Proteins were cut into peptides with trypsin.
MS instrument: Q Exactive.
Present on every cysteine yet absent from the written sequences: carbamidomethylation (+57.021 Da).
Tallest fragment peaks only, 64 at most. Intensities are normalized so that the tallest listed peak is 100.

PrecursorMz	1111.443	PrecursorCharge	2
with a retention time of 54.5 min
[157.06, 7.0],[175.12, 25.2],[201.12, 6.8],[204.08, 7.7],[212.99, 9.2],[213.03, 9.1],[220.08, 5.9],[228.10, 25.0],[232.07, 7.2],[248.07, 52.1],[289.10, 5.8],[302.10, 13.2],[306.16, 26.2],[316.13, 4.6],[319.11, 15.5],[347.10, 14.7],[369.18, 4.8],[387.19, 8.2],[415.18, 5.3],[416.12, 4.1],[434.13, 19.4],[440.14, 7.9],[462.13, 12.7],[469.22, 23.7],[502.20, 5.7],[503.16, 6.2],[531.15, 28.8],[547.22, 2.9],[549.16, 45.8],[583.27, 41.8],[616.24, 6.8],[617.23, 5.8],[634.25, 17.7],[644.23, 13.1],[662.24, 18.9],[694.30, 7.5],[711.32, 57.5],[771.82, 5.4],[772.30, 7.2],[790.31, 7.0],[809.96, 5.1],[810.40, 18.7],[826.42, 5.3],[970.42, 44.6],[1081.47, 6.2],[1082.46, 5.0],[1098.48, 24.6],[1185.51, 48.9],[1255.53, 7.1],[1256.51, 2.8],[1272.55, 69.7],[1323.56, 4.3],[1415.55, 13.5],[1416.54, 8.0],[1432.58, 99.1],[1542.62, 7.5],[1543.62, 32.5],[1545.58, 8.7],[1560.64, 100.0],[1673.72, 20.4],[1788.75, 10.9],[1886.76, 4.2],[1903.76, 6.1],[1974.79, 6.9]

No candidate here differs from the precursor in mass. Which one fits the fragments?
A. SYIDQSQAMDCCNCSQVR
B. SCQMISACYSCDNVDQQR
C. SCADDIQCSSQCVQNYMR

C.

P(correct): 99%
What each peak is: y12 (1560.64), y11 (1432.58), y10 (1272.55), y5 (711.32), b2 (248.07), y9 (1185.51), b5 (549.16), y7 (970.42), y4 (583.27), y12-NH3 (1543.62), b5-H2O (531.15), y2 (306.16), y1 (175.12), y8 (1098.48), y3 (469.22), y13 (1673.72), b4 (434.13), b6 (662.24), y6 (810.40), a6 (634.25), b3 (319.11), int CAD (347.10), y11-NH3 (1415.55), int ADD (302.10), b6-H2O (644.23), int CADD (462.13), y14 (1788.75), y12-H2O (1542.62), y5-NH3 (694.30), int CA (232.07), y10-NH3 (1255.53), b7 (790.31), y16 (1974.79), y15 (1903.76), a2 (220.08), int QC (289.10), y12-H2O++ (771.82), int ADDI (415.18), b4-H2O (416.12)